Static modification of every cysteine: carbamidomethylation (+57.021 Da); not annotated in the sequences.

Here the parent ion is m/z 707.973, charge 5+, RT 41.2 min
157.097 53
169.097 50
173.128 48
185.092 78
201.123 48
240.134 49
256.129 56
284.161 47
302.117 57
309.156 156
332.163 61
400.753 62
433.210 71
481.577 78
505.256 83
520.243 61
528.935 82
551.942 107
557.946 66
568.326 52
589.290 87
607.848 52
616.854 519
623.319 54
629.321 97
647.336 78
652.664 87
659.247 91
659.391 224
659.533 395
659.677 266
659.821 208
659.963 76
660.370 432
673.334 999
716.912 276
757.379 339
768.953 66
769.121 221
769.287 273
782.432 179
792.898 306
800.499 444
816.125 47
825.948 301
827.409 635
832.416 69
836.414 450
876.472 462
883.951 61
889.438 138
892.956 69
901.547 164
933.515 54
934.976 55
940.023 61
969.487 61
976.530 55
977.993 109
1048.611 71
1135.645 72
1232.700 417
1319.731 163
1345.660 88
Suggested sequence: SPAPVHRGNSSSPAPAASITSMLSPSFTPTSVIRK (confident)
PTMs: none
Theoretical neutral mass: 3534.8253 Da
Bonds covered: 18 of 34
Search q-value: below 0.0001
Source protein: Eukaryotic translation initiation factor 4E transporter (EIF4ENIF1, Q9NRA8)
Protein positions: 670-704
Residues whose order the peaks leave open: S1-P2, P4-S12, P13-A14, P29-K35
Ions assigned:
y7: 800.499
y7²⁺: 400.753
y8: 901.547
y9: 1048.611
y10: 1135.645
y10²⁺: 568.326
y11: 1232.700
y11²⁺: 616.854
y12: 1319.731
y12²⁺: 660.370
y13²⁺: 716.912
y14²⁺: 782.432
y15²⁺: 825.948
y16²⁺: 876.472
y18²⁺: 976.530
b2: 185.092
b3: 256.129
b12²⁺: 589.290
b14: 1345.660
b14²⁺: 673.334
b15³⁺: 481.577
b16²⁺: 757.379
b16³⁺: 505.256
b17²⁺: 792.898
b17³⁺: 528.935
b18²⁺: 836.414
b18³⁺: 557.946
b19²⁺: 892.956
b20³⁺: 629.321
y11-H2O²⁺: 607.848
b18-H2O²⁺: 827.409
b19-H2O²⁺: 883.951
b21-H2O²⁺: 977.993
a2: 157.097
internal-PA: 169.097
internal-SI-CO: 173.128
internal-SI: 201.123
internal-APA: 240.134
internal-SML: 332.163
internal-ITSM: 433.210

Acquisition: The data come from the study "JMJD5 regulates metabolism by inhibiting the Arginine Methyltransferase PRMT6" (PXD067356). The study's record names Homo sapiens and Mus musculus. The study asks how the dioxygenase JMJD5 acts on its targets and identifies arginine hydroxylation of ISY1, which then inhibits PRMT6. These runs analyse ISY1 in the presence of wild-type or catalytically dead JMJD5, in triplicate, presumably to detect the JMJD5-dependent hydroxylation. Recorded for this sample: genotype: JMJD5 catalytically dead mutant. The proteins had been digested by trypsin. The mass spectrometer used was Orbitrap Fusion Lumos, with HCD as the fragmentation method.